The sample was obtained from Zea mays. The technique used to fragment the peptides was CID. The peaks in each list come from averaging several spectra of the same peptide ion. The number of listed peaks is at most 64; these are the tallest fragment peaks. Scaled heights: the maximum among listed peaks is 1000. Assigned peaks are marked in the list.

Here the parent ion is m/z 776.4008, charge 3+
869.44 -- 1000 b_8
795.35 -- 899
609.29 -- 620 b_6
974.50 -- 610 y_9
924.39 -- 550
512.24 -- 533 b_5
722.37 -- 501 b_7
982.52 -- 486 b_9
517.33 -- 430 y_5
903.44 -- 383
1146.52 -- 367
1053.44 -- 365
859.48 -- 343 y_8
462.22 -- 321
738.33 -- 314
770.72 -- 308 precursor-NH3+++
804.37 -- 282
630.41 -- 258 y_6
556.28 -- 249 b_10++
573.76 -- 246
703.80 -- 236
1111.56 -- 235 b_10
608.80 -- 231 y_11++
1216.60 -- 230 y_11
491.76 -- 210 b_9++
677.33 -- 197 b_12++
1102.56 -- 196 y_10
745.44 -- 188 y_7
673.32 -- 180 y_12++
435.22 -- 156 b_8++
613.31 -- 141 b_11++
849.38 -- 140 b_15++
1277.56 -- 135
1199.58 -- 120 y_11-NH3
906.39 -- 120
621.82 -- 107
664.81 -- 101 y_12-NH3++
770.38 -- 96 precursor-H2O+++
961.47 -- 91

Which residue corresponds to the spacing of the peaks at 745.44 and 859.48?
The distance between the peaks is 114.04, which fits the residue mass of asparagine (N), 114.04.

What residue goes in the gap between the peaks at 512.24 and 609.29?
The residue mass of proline (P) is 97.05, which matches the gap of 97.05.

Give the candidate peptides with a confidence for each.
SSTHVPLFIENQDNDIGTIVK [near certain]

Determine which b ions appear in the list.
b5, b6, b7, b8, b9, b10, b11, b12 and b15.

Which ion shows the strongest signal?
The m/z 869.44 peak is b_8, meaning the first 8 residues (SSTHVPLF), charge 1+.

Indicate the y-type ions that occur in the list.
y5, y6, y7, y8, y9, y10, y11 and y12.